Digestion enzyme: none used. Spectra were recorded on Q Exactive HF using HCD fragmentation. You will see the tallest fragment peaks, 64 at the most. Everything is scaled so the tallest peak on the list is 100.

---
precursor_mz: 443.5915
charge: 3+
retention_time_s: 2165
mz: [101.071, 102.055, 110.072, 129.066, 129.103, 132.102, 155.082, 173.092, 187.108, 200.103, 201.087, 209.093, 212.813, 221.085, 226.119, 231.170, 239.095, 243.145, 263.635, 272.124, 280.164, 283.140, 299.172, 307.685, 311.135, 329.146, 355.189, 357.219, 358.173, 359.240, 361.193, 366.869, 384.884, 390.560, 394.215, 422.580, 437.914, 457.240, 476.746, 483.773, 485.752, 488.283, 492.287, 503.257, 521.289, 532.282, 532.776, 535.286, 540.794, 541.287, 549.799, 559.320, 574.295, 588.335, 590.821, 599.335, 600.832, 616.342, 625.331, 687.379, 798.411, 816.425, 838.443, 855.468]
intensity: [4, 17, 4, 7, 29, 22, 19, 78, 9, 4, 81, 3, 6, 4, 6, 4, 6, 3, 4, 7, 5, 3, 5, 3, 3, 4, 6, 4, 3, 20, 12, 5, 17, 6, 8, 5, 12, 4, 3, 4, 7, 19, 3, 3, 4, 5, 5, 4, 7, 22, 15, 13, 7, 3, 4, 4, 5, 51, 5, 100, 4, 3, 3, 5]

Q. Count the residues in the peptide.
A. 11 residues in total.

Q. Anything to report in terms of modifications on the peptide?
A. No, there is none to report.

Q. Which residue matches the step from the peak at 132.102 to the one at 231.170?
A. They sit 99.068 apart, and that matches valine (V) (residue mass 99.068).

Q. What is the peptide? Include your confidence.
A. KEREVVNKDVL - very strong, 99%

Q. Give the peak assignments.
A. 132.102: y1+ | 541.287: b9-NH3++ | 102.055: E immonium | 549.799: b9++ | 437.914: parent-NH3+++ | 540.794: b9-H2O++ | 600.832: y10++ | 625.331: b5-NH3+ | 855.468: b7+ | 231.170: y2+ | 599.335: b10++ | 590.821: b10-NH3++ | 263.635: b4-NH3++ | 483.773: b8-NH3++ | 588.335: y5+ | 492.287: b8++ | 838.443: b7-NH3+

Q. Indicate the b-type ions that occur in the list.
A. b7, b8, b9 and b10.

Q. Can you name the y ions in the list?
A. y1, y2, y5 and y10.

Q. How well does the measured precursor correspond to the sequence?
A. m/z (calc) = 443.5893; error = +5.0 ppm.

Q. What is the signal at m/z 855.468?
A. m/z 855.468, ion b7+, the first 7 residues (KEREVVN), charge 1+.